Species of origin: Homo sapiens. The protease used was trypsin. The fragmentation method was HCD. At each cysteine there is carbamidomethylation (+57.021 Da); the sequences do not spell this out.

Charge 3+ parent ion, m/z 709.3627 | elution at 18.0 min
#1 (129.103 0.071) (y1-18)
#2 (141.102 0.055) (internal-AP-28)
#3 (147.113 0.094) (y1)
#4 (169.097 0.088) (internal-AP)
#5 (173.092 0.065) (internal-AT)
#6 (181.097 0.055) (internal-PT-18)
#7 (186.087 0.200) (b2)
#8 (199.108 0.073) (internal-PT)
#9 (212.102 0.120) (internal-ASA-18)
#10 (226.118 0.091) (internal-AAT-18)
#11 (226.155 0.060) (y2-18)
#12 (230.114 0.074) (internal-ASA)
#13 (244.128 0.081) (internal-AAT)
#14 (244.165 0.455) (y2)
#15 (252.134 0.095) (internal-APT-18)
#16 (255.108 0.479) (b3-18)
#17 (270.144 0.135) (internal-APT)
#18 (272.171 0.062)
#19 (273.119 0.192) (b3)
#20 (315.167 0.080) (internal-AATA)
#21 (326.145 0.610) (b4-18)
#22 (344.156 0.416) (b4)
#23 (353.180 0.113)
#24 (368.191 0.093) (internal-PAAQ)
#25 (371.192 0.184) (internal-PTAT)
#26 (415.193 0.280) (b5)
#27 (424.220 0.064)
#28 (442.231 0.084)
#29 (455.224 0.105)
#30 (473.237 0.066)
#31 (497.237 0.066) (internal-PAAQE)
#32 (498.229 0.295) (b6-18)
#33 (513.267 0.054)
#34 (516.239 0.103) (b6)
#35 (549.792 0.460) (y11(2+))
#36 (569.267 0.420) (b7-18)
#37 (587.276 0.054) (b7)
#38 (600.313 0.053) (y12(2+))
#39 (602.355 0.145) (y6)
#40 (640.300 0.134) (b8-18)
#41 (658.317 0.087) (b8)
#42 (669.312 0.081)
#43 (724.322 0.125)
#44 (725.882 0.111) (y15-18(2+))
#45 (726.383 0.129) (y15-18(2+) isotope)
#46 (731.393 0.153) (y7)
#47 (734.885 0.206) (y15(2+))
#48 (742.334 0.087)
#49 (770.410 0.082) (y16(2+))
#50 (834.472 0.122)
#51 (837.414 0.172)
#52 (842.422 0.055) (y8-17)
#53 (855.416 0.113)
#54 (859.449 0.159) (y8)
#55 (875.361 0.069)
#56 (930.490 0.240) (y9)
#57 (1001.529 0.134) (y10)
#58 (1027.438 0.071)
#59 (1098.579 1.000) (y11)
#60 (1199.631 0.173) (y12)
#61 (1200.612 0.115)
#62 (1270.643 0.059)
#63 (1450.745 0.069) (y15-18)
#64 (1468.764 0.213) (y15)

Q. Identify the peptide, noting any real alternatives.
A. [Carbamyl]-AASAATAAPTATPAAQESGTIPK, 99%

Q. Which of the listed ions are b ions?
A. b2, b3, b4, b5, b6, b7 and b8.

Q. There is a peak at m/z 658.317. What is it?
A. m/z: 658.317 | Ion: b8 | Description: the first 8 residues (AASAATAA), charge 1+